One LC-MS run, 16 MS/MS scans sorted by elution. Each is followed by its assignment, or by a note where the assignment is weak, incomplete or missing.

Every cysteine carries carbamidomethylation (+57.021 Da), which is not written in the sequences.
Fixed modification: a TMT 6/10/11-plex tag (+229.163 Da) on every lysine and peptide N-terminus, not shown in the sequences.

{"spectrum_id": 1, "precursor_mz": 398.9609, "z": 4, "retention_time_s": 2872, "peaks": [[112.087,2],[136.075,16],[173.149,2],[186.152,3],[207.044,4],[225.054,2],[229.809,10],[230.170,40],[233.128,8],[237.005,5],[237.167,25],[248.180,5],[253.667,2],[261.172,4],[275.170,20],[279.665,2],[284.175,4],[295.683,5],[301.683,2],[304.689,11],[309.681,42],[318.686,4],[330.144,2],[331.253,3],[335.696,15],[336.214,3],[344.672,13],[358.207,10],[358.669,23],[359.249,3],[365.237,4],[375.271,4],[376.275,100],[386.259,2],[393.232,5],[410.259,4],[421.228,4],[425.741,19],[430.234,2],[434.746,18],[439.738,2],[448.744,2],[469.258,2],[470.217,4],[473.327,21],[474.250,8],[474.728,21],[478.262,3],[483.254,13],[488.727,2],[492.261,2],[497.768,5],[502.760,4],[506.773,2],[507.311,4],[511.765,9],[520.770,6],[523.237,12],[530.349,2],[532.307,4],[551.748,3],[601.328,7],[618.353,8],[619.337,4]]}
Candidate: YRS(+79.97)PYSGPK - very strong
Matched intensity: 61%
Protein match: RNA-binding protein 39 (RBM39, Q14498)
Protein's organism: Homo sapiens
Precursor neutral mass: 1591.814 Da
Peaks accounted for:
y1: 376.275
y2: 473.327
y2²⁺: 237.167
y3: 530.349
b1: 393.232
b2²⁺: 275.170
b3²⁺: 358.669
b5²⁺: 488.727
y1-NH3: 359.249
b2-NH3: 532.307
b3-H3PO4: 618.353
b3-H3PO4²⁺: 309.681
b4-H3PO4²⁺: 358.207
b5-H3PO4²⁺: 439.738
b6-H3PO4²⁺: 483.254
b6-H2O²⁺: 523.237
b7-H3PO4²⁺: 511.765
b7-H2O²⁺: 551.748
a1: 365.237
imm(R-NH3): 112.087
imm(Y): 136.075
whole tag: 230.170

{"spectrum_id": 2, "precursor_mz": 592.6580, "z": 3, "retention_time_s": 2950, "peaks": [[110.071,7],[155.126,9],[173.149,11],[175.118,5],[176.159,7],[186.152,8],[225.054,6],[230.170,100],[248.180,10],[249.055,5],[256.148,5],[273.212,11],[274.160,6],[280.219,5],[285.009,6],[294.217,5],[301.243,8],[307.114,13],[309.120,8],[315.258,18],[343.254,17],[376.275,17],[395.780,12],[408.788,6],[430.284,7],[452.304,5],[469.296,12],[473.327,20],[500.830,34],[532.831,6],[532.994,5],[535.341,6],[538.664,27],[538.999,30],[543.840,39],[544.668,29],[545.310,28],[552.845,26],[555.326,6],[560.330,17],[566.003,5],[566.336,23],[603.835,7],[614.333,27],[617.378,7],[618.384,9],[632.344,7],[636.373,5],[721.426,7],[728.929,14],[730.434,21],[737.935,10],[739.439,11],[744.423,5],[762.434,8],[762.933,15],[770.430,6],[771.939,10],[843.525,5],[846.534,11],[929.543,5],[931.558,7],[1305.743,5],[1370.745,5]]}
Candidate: LSDS(+79.97)PSM(+15.99)KK - moderate; or LSDSPS(+79.97)M(+15.99)KK - very weak
Protein match: Polymerase delta-interacting protein 3 (POLDIP3, Q9BY77)
Protein's organism: Homo sapiens
Precursor neutral mass: 1774.952 Da
Peaks accounted for for the leading candidate:
y1: 376.275
y5²⁺: 532.831
b1: 343.254
b2: 430.284
b3: 545.310
y5-CH4SO²⁺: 500.830
b4-H3PO4: 614.333
a1: 315.258
whole tag: 230.170

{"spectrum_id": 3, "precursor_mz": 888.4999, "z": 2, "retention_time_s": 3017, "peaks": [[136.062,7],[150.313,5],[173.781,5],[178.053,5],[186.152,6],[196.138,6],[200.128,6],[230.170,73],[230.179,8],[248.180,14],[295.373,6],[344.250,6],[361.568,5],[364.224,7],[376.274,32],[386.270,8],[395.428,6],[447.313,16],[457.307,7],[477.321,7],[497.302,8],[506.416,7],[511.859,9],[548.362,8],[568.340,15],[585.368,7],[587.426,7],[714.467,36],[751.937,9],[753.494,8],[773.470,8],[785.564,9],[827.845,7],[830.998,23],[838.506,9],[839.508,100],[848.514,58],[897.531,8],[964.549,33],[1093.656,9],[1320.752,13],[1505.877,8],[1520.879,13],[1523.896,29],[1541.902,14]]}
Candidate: RAGAPVGGS(+79.97)PGLAK - very strong
Matched intensity: 52%
Protein match: Helicase SRCAP (SRCAP, Q6ZRS2)
Protein's organism: Homo sapiens
Precursor neutral mass: 1774.985 Da
Peaks accounted for:
y1: 376.274
y2: 447.313
y5: 714.467
b1: 386.270
b2: 457.307
b4: 585.368
b7: 838.506
y8-H3PO4: 897.531
y10-H3PO4: 1093.656
b3-NH3: 497.302
b4-NH3: 568.340
b9-H3PO4: 964.549
parent-H3PO4²⁺: 839.508
whole tag: 230.170

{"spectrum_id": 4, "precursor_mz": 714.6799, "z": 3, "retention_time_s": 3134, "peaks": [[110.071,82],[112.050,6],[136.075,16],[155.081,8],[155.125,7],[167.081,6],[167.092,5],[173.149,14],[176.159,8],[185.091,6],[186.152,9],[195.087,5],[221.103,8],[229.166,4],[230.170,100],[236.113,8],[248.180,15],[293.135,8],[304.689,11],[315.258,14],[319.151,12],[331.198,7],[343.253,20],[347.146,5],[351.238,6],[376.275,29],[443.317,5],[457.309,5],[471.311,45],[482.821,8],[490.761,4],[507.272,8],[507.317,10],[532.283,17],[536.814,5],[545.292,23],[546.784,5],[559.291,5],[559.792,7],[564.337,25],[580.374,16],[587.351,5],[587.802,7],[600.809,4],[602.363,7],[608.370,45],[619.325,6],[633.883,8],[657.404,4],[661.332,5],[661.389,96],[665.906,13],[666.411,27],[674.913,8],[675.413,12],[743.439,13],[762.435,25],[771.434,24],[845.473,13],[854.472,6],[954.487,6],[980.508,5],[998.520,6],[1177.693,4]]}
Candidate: LQHYT(+79.97)SGHM(+15.99)TPGMK - weak; or LQHYTS(+79.97)GHM(+15.99)TPGMK - weak
Protein match: Ephrin type-B receptor 2 (EPHB2, P29323)
Protein's organism: Homo sapiens
Precursor neutral mass: 2141.018 Da
Peaks accounted for for the leading candidate:
y1: 376.275
y2: 507.317
y3: 564.337
y4: 661.389
y4²⁺: 331.198
y5: 762.435
b1: 343.253
b2: 471.311
b3: 608.370
b3²⁺: 304.689
b4: 771.434
y6-CH4SO: 845.473
b5-H3PO4: 854.472
b7-H3PO4: 998.520
a1: 315.258
a2: 443.317
a3: 580.374
a4: 743.439
int(PG): 155.081
int(GH-CO): 167.092
int(GH): 195.087
imm(H): 110.071
imm(Y): 136.075
whole tag: 230.170

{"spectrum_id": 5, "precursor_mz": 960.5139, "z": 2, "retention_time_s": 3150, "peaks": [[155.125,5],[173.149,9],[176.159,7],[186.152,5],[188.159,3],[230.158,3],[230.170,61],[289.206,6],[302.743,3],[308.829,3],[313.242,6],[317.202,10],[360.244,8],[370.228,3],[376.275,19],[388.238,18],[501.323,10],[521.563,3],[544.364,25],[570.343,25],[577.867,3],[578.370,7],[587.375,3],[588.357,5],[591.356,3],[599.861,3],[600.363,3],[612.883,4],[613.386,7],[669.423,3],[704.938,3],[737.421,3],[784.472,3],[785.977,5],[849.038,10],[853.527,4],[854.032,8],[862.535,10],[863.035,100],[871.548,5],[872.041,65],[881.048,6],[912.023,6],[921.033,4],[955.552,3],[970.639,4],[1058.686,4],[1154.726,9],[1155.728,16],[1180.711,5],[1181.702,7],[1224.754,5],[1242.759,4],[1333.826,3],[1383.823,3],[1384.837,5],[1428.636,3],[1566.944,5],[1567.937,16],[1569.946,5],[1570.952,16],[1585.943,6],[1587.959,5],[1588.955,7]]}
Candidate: SALS(+79.97)PSKS(+79.97)PAK - very strong
Matched intensity: 33%
Precursor neutral mass: 1919.013 Da
Peaks accounted for:
y1: 376.275
y3: 544.364
b1: 317.202
b2: 388.238
b3: 501.323
y4-H3PO4: 613.386
y5-H3PO4: 970.639
y7-H3PO4: 1154.726
y7-H3PO4²⁺: 577.867
b2-H2O: 370.228
b4-H3PO4: 570.343
a1: 289.206
a2: 360.244
whole tag: 230.170

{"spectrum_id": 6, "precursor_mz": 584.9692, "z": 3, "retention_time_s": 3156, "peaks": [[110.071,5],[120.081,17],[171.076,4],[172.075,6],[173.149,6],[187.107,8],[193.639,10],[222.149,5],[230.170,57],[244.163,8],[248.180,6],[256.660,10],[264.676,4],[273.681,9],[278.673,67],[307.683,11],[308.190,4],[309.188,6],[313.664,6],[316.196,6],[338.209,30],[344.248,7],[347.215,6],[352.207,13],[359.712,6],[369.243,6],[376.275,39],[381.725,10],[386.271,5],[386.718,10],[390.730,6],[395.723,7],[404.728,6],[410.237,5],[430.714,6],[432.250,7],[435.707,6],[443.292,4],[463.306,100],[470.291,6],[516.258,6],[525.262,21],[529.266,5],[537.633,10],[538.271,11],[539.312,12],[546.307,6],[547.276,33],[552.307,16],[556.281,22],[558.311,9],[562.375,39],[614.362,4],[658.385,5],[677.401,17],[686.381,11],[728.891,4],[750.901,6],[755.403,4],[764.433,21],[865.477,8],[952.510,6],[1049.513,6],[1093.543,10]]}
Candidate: RTS(+79.97)FSTSDVSK - very strong
Matched intensity: 59%
Protein match: Unconventional myosin-IXb (MYO9B, Q13459)
Protein's organism: Homo sapiens
Precursor neutral mass: 1751.886 Da
Peaks accounted for:
y1: 376.275
y2: 463.306
y3: 562.375
y4: 677.401
y5: 764.433
y6: 865.477
y7: 952.510
b1: 386.271
b1²⁺: 193.639
b2²⁺: 244.163
b2-NH3: 470.291
b3-H3PO4²⁺: 278.673
b4-H3PO4²⁺: 352.207
b5-H3PO4²⁺: 395.723
b5-H2O²⁺: 435.707
b8-H3PO4: 1093.543
b8-H3PO4²⁺: 547.276
parent-H3PO4³⁺: 552.307
int(VS): 187.107
imm(F): 120.081
whole tag: 230.170

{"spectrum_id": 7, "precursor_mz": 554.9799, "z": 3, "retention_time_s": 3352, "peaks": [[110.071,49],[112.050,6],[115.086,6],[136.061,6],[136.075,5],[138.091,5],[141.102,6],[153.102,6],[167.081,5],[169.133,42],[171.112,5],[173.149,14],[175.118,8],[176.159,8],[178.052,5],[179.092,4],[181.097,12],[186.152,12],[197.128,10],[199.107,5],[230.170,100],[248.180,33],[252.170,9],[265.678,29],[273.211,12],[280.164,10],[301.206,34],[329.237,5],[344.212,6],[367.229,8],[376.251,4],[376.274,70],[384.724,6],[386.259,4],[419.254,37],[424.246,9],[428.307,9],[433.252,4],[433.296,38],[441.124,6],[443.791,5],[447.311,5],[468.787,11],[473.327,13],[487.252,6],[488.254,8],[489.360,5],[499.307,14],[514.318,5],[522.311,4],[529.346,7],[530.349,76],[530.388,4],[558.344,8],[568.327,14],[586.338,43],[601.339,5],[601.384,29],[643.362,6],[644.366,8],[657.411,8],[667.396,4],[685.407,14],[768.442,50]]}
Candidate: APTSVT(+79.97)PVAPGK - very strong
Matched intensity: 61%
Protein match: mRNA-decapping enzyme 1B (DCP1B, Q8IZD4)
Protein's organism: Homo sapiens
Precursor neutral mass: 1661.918 Da
Peaks accounted for:
y1: 376.274
y2: 433.296
y3: 530.349
y3²⁺: 265.678
y4: 601.384
b1: 301.206
b3: 499.307
b4: 586.338
b5: 685.407
b4-H2O: 568.327
b5-H2O: 667.396
b6-H3PO4: 768.442
a1: 273.211
a4: 558.344
a5: 657.411
int(PV-CO): 169.133
int(VA): 171.112
int(PT-H2O): 181.097
int(PV): 197.128
int(PT): 199.107
whole tag: 230.170

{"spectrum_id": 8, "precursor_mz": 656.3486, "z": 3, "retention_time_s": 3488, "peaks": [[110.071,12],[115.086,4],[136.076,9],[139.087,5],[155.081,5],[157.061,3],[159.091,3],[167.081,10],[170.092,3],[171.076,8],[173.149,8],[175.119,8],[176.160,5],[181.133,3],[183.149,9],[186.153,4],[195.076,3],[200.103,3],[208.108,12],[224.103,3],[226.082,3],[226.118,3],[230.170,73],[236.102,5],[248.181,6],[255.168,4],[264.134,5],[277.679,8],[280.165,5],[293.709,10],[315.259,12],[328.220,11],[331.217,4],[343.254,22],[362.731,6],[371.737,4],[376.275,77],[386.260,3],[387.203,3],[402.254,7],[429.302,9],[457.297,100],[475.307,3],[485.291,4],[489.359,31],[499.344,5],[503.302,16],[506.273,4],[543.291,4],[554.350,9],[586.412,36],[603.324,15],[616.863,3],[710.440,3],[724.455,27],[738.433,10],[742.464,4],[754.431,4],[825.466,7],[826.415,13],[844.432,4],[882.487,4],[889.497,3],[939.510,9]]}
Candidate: INPPSSGGTSSS(+79.97)PIK - strong
Matched intensity: 60%
Protein match: POU domain, class 2, transcription factor 1 (POU2F1, P14859)
Protein's organism: Homo sapiens
Precursor neutral mass: 1966.024 Da
Peaks accounted for:
y1: 376.275
y2: 489.359
y3: 586.412
y3²⁺: 293.709
b1: 343.254
b2: 457.297
b3: 554.350
b5: 738.433
b6: 825.466
b7: 882.487
b8: 939.510
y4-H3PO4²⁺: 328.220
y5-H3PO4: 742.464
y5-H3PO4²⁺: 371.737
a1: 315.259
a2: 429.302
a5: 710.440
whole tag: 230.170

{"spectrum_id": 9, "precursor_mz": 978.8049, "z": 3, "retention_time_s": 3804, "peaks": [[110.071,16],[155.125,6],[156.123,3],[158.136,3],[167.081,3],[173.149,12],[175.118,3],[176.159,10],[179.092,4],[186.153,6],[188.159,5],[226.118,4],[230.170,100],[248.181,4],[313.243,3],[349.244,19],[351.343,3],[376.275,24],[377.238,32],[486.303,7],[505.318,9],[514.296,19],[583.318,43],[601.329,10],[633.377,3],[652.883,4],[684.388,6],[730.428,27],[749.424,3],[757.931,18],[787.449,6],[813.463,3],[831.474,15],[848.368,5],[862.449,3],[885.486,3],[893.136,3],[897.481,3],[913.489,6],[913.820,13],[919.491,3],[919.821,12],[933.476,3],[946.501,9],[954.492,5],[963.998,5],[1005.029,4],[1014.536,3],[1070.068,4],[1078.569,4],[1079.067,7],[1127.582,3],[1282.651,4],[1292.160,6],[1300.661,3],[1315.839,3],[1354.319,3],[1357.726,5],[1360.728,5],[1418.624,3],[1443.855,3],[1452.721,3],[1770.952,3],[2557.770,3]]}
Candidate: FHS(+79.97)PSTTWS(+79.97)PNKDTPQEK - weak; or FHSPS(+79.97)TTWS(+79.97)PNKDTPQEK - very weak; or FHSPSTT(+79.97)WS(+79.97)PNKDTPQEK - very weak; or FHSPST(+79.97)TWS(+79.97)PNKDTPQEK - very weak
Protein match: Protein SCAF11 (SCAF11, Q99590)
Protein's organism: Homo sapiens
Precursor neutral mass: 2933.393 Da
Peaks accounted for for the leading candidate:
y1: 376.275
y2: 505.318
y3: 633.377
y4: 730.428
y5: 831.474
y6: 946.501
y9²⁺: 757.931
b1: 377.238
b2: 514.296
y5-H2O: 813.463
y9-NH3²⁺: 749.424
y11-H3PO4²⁺: 885.486
y15-H3PO4²⁺: 1078.569
b3-H3PO4: 583.318
a1: 349.244
a2: 486.303
int(PQ): 226.118
int(PNKD): 684.388
imm(H): 110.071
whole tag: 230.170
y15-H3PO4²⁺+i: 1079.067

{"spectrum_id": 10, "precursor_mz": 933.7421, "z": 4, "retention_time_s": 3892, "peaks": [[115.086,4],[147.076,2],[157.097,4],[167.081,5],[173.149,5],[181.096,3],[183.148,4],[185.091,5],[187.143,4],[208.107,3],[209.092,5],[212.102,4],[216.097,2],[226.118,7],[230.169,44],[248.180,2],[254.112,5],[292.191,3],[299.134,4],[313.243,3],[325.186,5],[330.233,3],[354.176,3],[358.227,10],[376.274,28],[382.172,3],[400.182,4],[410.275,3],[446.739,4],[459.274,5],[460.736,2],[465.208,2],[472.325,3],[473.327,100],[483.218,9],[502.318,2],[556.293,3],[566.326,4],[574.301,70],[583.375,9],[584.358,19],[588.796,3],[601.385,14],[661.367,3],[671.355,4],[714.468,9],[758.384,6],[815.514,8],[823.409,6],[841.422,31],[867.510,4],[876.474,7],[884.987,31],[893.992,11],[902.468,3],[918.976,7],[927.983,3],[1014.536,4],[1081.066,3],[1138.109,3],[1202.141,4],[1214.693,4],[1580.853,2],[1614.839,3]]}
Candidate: QTDPST(+79.97)PQQESSKPLGGIQPSSQTIQPK - moderate; or QTDPSTPQQES(+79.97)SKPLGGIQPSSQTIQPK - very weak; or QTDPSTPQQESS(+79.97)KPLGGIQPSSQTIQPK - very weak
Protein match: Cyclin-dependent kinase 13 (CDK13, Q14004)
Protein's organism: Homo sapiens
Precursor neutral mass: 3730.939 Da
Peaks accounted for for the leading candidate:
y1: 376.274
y2: 473.327
y3: 601.385
y4: 714.468
y5: 815.514
y9: 1214.693
b1: 358.227
b2: 459.274
b3: 574.301
b4: 671.355
b5: 758.384
y3-H2O: 583.375
y3-NH3: 584.358
b3-H2O: 556.293
b6-H3PO4: 841.422
b13-H3PO4²⁺: 927.983
a1: 330.233
int(PS-CO): 157.097
int(PS-H2O): 167.081
int(PS): 185.091
int(SQ): 216.097
int(PQ): 226.118
int(PLGG): 325.186
int(PQQ): 354.176
int(QPSS): 400.182
int(PQQE): 483.218
int(PLGGIQ): 566.326
int(ESSK): 661.367
whole tag: 230.169

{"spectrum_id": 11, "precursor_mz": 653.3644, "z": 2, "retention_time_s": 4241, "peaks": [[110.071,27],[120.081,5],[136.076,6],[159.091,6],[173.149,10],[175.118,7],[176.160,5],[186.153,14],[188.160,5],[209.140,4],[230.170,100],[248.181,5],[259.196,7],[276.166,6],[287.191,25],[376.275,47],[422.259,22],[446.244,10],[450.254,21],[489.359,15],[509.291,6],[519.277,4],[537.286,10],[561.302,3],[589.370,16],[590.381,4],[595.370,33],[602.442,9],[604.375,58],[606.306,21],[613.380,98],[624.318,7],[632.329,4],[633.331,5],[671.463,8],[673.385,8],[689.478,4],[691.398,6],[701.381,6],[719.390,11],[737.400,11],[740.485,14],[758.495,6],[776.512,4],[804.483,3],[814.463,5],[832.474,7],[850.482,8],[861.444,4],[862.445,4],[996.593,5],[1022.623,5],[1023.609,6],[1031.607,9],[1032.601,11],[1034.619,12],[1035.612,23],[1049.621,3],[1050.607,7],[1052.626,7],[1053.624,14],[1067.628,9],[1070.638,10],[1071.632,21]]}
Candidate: GYSS(+79.97)LLK - strong; or GYS(+79.97)SLLK - very weak
Matched intensity: 44%
Protein match: Probable ATP-dependent RNA helicase DDX5 (DDX5, P17844)
Protein's organism: Homo sapiens
Precursor neutral mass: 1304.714 Da
Peaks accounted for for the leading candidate:
y1: 376.275
y2: 489.359
y3: 602.442
b1: 287.191
b2: 450.254
b3: 537.286
y4-H3PO4: 671.463
y5-H3PO4: 758.495
b3-H2O: 519.277
b4-H3PO4: 606.306
b5-H3PO4: 719.390
b6-H3PO4: 832.474
a1: 259.196
a2: 422.259
a3: 509.291
parent-H3PO4²⁺: 604.375
imm(Y): 136.076
whole tag: 230.170

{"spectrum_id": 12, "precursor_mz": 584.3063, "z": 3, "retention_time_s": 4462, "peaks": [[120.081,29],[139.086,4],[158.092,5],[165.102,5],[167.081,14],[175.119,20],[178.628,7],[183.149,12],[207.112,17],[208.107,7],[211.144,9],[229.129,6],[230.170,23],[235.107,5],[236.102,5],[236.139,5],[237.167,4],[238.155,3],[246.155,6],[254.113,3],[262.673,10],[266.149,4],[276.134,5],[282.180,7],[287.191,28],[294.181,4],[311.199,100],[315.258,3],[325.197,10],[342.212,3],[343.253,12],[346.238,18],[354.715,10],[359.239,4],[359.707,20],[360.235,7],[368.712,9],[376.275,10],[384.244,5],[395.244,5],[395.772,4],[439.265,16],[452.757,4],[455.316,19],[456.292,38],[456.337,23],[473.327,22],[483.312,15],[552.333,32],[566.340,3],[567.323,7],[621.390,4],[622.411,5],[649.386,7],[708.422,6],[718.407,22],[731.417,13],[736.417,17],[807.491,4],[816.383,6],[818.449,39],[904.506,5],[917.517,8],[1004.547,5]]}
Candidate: GPVS(+79.97)PSVSFQPLAR - very strong
Matched intensity: 51%
Protein match: Mitochondrial antiviral-signaling protein (MAVS, Q7Z434)
Protein's organism: Homo sapiens
Precursor neutral mass: 1749.897 Da
Peaks accounted for:
y1: 175.119
y2: 246.155
y3: 359.239
y4: 456.292
y6: 731.417
y7: 818.449
y8: 917.517
y9: 1004.547
b1: 287.191
b2: 384.244
b3: 483.312
y1-NH3: 158.092
y2-NH3: 229.129
y3-NH3: 342.212
y4-NH3: 439.265
y5-NH3: 567.323
b4-H3PO4: 552.333
b5-H3PO4: 649.386
b6-H3PO4: 736.417
b6-H2O: 816.383
a3: 455.316
int(PL-CO): 183.149
int(SF-CO): 207.112
int(PL): 211.144
int(SF): 235.107
int(FQ): 276.134
int(PLA): 282.180
imm(F): 120.081
whole tag: 230.170

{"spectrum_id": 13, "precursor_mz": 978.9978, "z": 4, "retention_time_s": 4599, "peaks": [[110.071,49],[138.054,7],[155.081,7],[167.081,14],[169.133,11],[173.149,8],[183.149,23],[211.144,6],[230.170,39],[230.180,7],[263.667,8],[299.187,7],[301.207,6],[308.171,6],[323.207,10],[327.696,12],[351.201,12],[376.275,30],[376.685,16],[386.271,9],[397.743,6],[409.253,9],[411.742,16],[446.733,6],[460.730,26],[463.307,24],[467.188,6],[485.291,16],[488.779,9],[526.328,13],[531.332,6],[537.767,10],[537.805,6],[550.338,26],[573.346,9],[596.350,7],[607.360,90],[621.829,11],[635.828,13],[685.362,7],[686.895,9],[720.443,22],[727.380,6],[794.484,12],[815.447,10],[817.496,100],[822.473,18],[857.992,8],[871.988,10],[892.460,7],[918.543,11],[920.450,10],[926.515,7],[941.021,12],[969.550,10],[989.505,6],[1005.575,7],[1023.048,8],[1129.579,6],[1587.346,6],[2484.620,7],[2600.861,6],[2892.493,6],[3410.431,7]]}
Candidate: RAS(+79.97)AGPAPGPVVTAEGLHPSLPS(+79.97)PTGNSTPLGSSK - weak; or RAS(+79.97)AGPAPGPVVTAEGLHPS(+79.97)LPSPTGNSTPLGSSK - very weak; or RAS(+79.97)AGPAPGPVVTAEGLHPSLPSPT(+79.97)GNSTPLGSSK - very weak
Protein match: TBC1 domain family member 10B (TBC1D10B, Q4KMP7)
Protein's organism: Homo sapiens
Precursor neutral mass: 3911.962 Da
Peaks accounted for for the leading candidate:
y1: 376.275
y2: 463.307
y3: 550.338
y4: 607.360
y5: 720.443
y6: 817.496
y6²⁺: 409.253
y7: 918.543
y8: 1005.575
b1: 386.271
b5²⁺: 376.685
b7: 920.450
b7²⁺: 460.730
b9²⁺: 537.767
b11²⁺: 635.828
b12²⁺: 685.362
b18²⁺: 989.505
b3-H3PO4: 526.328
b3-H3PO4²⁺: 263.667
b4-H3PO4²⁺: 299.187
b5-H3PO4²⁺: 327.696
b7-H3PO4: 822.473
b7-H3PO4²⁺: 411.742
b9-H3PO4²⁺: 488.779
b13-H3PO4²⁺: 686.895
b16-H3PO4²⁺: 815.447
b17-H3PO4²⁺: 871.988
b21-NH3²⁺: 1129.579
a7: 892.460
int(GP): 155.081
int(LP-CO): 183.149
int(LP): 211.144
int(GLH): 308.171
int(PGPV): 351.201
imm(H): 110.071
whole tag: 230.170

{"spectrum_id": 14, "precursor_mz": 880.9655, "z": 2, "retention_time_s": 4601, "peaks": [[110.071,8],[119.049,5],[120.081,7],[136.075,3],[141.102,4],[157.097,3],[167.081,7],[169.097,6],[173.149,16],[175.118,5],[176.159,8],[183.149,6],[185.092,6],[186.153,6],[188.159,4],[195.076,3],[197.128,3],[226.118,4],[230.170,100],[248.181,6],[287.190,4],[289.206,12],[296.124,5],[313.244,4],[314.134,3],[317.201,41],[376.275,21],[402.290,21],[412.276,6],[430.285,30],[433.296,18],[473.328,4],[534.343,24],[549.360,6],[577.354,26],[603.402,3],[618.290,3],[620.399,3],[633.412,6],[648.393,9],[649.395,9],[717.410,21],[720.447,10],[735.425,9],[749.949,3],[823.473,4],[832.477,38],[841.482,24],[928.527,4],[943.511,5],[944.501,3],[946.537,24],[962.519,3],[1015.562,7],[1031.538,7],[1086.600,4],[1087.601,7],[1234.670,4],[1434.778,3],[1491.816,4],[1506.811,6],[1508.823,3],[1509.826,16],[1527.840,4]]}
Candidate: SIFAS(+79.97)PESVTGK - very strong
Matched intensity: 61%
Protein match: Survival of motor neuron-related-splicing factor 30 (SMNDC1, O75940)
Protein's organism: Homo sapiens
Precursor neutral mass: 1759.916 Da
Peaks accounted for:
y1: 376.275
y2: 433.296
y3: 534.343
y4: 633.412
y5: 720.447
y7: 946.537
b1: 317.201
b2: 430.285
b3: 577.354
b4: 648.393
y7-H2O: 928.527
y8-H3PO4: 1015.562
y9-H3PO4: 1086.600
b2-H2O: 412.276
b5-H3PO4: 717.410
b7-H3PO4: 943.511
a1: 289.206
a2: 402.290
a3: 549.360
a4: 620.399
int(PES-H2O): 296.124
int(PES): 314.134
imm(F): 120.081
whole tag: 230.170

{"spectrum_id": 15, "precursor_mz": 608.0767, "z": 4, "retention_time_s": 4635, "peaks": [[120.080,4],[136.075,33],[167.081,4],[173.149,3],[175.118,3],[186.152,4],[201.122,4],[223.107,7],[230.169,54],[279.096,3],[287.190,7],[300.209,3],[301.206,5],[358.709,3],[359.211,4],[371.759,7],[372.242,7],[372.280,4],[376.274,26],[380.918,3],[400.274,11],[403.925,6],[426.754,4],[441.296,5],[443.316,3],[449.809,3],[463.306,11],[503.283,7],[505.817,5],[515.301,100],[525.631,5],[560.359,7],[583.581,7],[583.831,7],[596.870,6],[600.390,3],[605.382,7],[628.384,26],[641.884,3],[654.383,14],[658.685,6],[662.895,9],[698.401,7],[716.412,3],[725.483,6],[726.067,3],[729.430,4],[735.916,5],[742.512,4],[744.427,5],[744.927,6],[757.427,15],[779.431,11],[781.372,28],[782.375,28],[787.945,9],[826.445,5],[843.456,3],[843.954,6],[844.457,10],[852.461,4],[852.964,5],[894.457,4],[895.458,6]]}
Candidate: GLDIESYDS(+79.97)LERPLRK - very strong
Matched intensity: 64%
Protein match: Inactive tyrosine-protein kinase PEAK1 (PEAK1, Q9H792)
Protein's organism: Homo sapiens
Precursor neutral mass: 2428.278 Da
Peaks accounted for:
y1: 376.274
y4: 742.512
y4²⁺: 371.759
y5²⁺: 449.809
y5³⁺: 300.209
y7³⁺: 380.918
b1: 287.190
b2: 400.274
b3: 515.301
b4: 628.384
b5: 757.427
b6: 844.457
y4-NH3: 725.483
y5-NH3²⁺: 441.296
y6-NH3²⁺: 505.817
y8-H3PO4²⁺: 605.382
y9-H3PO4²⁺: 662.895
y10-H3PO4²⁺: 744.427
y11-H3PO4²⁺: 787.945
y12-H3PO4²⁺: 852.461
b6-H2O: 826.445
a2: 372.280
a4: 600.390
a5: 729.430
parent-H3PO4⁴⁺: 583.581
int(YD): 279.096
imm(Y): 136.075
whole tag: 230.169
parent-H3PO4⁴⁺+i: 583.831
y10-H3PO4²⁺+i: 744.927
y12-H3PO4²⁺+i: 852.964

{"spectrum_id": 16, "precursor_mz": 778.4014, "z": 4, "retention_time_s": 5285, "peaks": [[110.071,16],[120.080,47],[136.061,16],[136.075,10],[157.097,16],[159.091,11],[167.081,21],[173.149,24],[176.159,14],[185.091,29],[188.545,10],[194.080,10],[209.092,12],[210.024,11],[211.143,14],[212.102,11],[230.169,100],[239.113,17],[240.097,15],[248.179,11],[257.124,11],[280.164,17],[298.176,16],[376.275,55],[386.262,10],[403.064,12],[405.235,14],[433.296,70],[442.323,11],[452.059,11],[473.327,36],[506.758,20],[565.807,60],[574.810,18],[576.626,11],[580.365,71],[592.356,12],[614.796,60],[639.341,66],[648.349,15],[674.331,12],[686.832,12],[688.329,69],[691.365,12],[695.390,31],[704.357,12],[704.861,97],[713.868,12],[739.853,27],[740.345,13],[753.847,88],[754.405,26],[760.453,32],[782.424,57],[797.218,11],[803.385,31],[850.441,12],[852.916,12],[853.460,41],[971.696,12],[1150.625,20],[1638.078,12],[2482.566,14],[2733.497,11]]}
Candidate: S(+79.97)KEETDFMVVQQPSLASDFGK - strong; or SKEET(+79.97)DFMVVQQPSLASDFGK - very weak
Matched intensity: 65%
Protein match: Suppressor of cytokine signaling 6 (SOCS6, O14544)
Protein's organism: Homo sapiens
Precursor neutral mass: 3109.576 Da
Peaks accounted for for the leading candidate:
y1: 376.275
y2: 433.296
y3: 580.365
y4: 695.390
y5: 782.424
y6: 853.460
y9: 1150.625
b4²⁺: 506.758
b6²⁺: 614.796
b7²⁺: 688.329
b8²⁺: 753.847
b9²⁺: 803.385
b10²⁺: 852.916
b6-H3PO4²⁺: 565.807
b7-H3PO4²⁺: 639.341
b8-H3PO4²⁺: 704.861
int(PS-CO): 157.097
int(PS-H2O): 167.081
int(PS): 185.091
int(QQ): 257.124
int(PSL-H2O): 280.164
int(PSL): 298.176
imm(F): 120.080
whole tag: 230.169

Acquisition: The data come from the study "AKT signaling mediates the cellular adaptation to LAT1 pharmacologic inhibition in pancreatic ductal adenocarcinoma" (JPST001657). Organism of origin: Homo sapiens. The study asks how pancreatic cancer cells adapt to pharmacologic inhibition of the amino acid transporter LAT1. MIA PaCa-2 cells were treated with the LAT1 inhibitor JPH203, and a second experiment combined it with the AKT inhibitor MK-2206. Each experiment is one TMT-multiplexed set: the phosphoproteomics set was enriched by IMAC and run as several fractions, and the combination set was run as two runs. The enzyme used for digestion was trypsin. Acquisition was done on Q Exactive.